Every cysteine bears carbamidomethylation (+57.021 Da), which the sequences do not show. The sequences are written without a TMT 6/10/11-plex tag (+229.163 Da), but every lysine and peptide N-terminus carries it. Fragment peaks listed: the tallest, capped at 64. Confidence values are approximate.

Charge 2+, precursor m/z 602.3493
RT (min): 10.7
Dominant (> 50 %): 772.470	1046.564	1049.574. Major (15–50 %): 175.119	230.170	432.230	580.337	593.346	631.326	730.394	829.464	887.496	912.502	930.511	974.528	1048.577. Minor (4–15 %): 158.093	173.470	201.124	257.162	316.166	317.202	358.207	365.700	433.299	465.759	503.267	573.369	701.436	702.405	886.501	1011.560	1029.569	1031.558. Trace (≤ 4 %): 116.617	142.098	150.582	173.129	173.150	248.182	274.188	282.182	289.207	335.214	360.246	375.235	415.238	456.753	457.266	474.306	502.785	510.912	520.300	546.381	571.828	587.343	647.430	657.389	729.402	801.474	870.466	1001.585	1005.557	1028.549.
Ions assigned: 175.119 -> y1 +R | 274.188 -> y2 +V | 375.235 -> y3 +T | 474.306 -> y4 +V | 573.369 -> y5 +V | 701.436 -> y6 +Q | 772.470 -> y7 +A | 887.496 -> y8 +D | 317.202 -> b1 +S | 432.230 -> b2 +D | 503.267 -> b3 +A | 631.326 -> b4 +Q | 730.394 -> b5 +V | 829.464 -> b6 +V | 930.511 -> b7 +T | 158.093 -> y1-NH3 | 257.162 -> y2-NH3 | 358.207 -> y3-NH3 | 870.466 -> y8-NH3 | 912.502 -> b7-H2O | 1011.560 -> b8-H2O | 289.207 -> a1 | 801.474 -> a6 | 593.346 -> parent-H2O(2+) | 173.129 -> VT-CO internal | 201.124 -> VT internal | 230.170 -> cleaved tag
Putative peptide: SDAQVVTVR
Assignment confidence: 99%
Modified residues: only the fixed ones | Molecular formula: C48[13C]4H91N14[15N]O17 | Calculated monoisotopic mass: 1202.6822 Da | Precursor error: +1.5 ppm | Intensity explained: 54% | Bond coverage: 8 of 8 | Taxon: Chlamydomonas reinhardtii | Precursor neutral mass: 1202.684 Da | Order taken from the database: none

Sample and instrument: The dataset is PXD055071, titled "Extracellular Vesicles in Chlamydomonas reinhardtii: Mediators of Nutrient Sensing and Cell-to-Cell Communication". Organism(s): Chlamydomonas reinhardtii. Sample conditions: material: extracellular vesicles from culture medium. Digest: trypsin. The spectra come from Orbitrap Fusion, and fragmentation was by HCD.